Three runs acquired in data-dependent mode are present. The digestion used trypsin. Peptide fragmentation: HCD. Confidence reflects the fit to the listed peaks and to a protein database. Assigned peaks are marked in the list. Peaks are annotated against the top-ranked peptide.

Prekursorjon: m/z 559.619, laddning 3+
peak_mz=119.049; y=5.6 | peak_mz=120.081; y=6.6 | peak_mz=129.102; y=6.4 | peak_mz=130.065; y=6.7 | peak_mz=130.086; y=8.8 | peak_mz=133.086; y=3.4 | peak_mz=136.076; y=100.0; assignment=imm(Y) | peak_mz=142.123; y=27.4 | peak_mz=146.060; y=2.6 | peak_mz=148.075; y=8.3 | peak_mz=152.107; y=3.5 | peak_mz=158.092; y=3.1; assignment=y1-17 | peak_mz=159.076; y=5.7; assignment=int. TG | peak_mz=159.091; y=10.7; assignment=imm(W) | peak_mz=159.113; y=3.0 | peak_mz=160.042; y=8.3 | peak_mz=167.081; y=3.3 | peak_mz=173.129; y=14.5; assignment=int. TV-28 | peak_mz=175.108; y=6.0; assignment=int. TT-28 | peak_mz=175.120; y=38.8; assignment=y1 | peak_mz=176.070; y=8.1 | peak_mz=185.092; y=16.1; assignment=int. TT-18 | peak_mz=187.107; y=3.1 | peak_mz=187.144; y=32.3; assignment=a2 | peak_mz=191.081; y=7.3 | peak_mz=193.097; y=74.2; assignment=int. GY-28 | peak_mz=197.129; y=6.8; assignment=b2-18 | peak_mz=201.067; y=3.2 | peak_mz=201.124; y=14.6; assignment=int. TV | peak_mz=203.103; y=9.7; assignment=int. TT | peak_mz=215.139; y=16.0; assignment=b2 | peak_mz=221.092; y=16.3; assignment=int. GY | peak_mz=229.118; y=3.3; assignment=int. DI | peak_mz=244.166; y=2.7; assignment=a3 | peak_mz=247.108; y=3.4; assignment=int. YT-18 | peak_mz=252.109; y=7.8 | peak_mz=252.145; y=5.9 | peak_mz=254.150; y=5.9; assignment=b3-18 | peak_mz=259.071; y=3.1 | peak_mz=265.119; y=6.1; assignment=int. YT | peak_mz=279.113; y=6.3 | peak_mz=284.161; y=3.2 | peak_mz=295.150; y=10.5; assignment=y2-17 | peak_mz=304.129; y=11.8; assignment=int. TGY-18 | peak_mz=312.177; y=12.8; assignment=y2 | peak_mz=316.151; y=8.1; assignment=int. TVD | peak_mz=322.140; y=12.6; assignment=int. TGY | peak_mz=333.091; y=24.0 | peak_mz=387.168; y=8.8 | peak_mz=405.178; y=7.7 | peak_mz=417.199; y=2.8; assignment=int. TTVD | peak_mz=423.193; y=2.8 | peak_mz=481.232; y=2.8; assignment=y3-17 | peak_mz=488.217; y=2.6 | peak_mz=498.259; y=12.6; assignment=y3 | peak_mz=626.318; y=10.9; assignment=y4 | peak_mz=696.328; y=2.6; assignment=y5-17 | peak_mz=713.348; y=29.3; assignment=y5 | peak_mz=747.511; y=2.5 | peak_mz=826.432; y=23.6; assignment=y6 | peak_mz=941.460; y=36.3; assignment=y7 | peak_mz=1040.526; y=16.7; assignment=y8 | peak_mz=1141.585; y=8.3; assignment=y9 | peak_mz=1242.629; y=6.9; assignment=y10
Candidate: ITGYTTVDISQWHR
P(correct): 99%
Mods: none | Theoretical neutral mass: 1675.8318 Da | Bond coverage: 11 of 13 | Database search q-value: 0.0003 | Residues whose order the peaks leave open: I1-T2, G3-Y4